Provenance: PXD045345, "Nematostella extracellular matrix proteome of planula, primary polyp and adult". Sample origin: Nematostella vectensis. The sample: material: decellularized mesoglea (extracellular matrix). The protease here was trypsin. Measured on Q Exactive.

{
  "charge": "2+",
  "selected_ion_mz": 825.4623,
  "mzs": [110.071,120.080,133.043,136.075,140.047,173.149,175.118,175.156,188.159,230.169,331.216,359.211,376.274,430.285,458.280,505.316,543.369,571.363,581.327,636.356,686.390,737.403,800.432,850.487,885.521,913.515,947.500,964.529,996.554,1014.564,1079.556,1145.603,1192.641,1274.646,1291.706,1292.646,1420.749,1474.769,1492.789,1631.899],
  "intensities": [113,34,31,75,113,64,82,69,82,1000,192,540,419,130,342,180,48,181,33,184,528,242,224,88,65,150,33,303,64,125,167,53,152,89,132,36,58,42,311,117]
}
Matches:
  (tmt)-Q(deam)VLDNLTMEK(tmt), probability 0.99
Modifications: a TMT 6/10/11-plex tag on the N-terminus, deamidation on Q1 and a TMT 6/10/11-plex tag on K10 | Molecular formula: C66[13C]8H126N14[15N]2O23S | Theoretical neutral mass: 1648.9112 Da | Precursor mass error: -0.7 ppm | Share of listed intensity explained: 82% | Cleavages seen: 9 of 9 | Source protein: Keratin, type I cytoskeletal 9 (KRT9, P35527) | Location: 262-271 | Neutral mass: 1648.910 Da | Residues the ladder does not order: none
Peak labels: 230.169 = intact tag, 331.216 = a1, 359.211 = b1, 376.274 = y1, 430.285 = a2, 458.280 = b2, 505.316 = y2, 543.369 = a3, 571.363 = b3, 636.356 = y3, 686.390 = b4, 737.403 = y4, 800.432 = b5, 850.487 = y5, 885.521 = a6, 913.515 = b6, 947.500 = y6-NH3, 964.529 = y6, 996.554 = b7-H2O, 1014.564 = b7, 1079.556 = y7, 1145.603 = b8, 1192.641 = y8, 1274.646 = b9, 1291.706 = y9